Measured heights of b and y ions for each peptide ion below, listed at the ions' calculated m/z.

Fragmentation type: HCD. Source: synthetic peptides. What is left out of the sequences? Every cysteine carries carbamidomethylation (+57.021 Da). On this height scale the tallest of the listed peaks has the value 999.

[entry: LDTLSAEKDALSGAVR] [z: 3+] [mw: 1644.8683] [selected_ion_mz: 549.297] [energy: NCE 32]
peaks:
{175.119, 140} = y1
{229.118, 480} = b2
{245.143, 20} = y5++
{274.187, 30} = y2
{330.166, 260} = b3
{345.224, 60} = y3
{402.246, 340} = y4
{458.764, 170} = y9++
{489.278, 939} = y5
{523.285, 90} = y10++
{558.804, 170} = y11++
{602.320, 999} = y12++
{658.862, 400} = y13++
{673.399, 330} = y7
{709.386, 659} = y14++
{766.899, 579} = y15++
{788.426, 559} = y8
{916.521, 280} = y9
{973.484, 80} = b9
{1044.521, 140} = b10
{1045.564, 210} = y10
{1116.601, 80} = y11
{1203.633, 160} = y12

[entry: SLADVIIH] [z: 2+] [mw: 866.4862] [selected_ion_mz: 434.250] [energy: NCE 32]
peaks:
{156.077, 999} = y1
{201.123, 569} = b2
{269.161, 679} = y2
{272.160, 40} = b3
{382.245, 170} = y3
{387.187, 30} = b4
{481.313, 120} = y4
{596.340, 180} = y5
{667.377, 509} = y6

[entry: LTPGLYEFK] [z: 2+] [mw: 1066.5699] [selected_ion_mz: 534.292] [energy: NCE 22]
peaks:
{215.139, 150} = b2
{294.181, 20} = y2
{427.226, 999} = y7++
{477.750, 20} = y8++
{756.393, 20} = y6
{853.445, 280} = y7